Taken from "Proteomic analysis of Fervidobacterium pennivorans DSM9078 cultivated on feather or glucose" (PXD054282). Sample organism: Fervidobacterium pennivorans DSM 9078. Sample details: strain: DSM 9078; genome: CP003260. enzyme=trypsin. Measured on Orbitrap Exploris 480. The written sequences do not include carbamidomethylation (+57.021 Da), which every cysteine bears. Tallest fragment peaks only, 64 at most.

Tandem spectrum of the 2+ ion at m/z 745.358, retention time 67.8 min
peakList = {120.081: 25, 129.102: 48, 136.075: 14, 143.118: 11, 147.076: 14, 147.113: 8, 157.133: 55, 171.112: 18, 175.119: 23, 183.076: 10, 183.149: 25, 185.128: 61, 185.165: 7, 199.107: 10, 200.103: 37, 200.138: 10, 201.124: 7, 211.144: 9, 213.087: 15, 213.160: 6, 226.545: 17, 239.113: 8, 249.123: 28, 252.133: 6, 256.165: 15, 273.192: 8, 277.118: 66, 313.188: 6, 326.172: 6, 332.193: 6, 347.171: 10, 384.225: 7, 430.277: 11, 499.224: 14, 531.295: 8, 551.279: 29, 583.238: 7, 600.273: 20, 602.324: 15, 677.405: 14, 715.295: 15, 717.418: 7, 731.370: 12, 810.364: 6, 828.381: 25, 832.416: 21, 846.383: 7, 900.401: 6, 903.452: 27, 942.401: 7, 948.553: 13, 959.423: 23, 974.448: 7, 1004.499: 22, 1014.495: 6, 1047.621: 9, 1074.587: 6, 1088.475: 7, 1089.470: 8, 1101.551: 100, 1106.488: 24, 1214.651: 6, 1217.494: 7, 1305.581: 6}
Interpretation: ALAQFMLDTHTQN
Match probability: 0.99
Other possibilities: -
Elemental formula: C64H100N18O21S
Explained intensity: 32%
Cleavages seen: 8 of 12
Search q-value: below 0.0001
Taxon: Fervidobacterium pennivorans
Measured neutral mass: 1488.701 Da
Peptide ends: one end was not made by the enzyme
Peak annotations:
* 499.224 = y4
* 600.273 = y5
* 715.295 = y6
* 828.381 = y7
* 959.423 = y8
* 1106.488 = y9
* 1305.581 = y11
* 185.128 = b2
* 256.165 = b3
* 384.225 = b4
* 531.295 = b5
* 583.238 = y5-NH3
* 810.364 = y7-H2O
* 942.401 = y8-NH3
* 1088.475 = y9-H2O
* 1089.470 = y9-NH3
* 157.133 = a2
* 313.188 = int(LAQ)
* 347.171 = int(AQF)
* 120.081 = Imm-F